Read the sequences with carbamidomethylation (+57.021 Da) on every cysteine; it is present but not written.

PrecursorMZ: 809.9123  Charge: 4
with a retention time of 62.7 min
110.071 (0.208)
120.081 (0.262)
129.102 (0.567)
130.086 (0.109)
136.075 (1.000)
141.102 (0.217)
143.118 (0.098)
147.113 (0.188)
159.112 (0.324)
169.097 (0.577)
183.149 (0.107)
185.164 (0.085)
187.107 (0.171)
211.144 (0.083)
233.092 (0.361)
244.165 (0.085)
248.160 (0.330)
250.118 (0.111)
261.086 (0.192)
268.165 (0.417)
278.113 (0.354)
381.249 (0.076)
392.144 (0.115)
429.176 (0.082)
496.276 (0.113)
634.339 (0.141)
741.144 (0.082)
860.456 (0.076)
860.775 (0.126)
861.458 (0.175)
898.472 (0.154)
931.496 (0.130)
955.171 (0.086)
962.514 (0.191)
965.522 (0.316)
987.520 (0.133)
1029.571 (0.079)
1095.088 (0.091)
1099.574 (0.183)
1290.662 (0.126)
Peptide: unknown
Precursor neutral mass: 3235.620 Da

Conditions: The protease used was trypsin. Acquired on Q Exactive HF-X.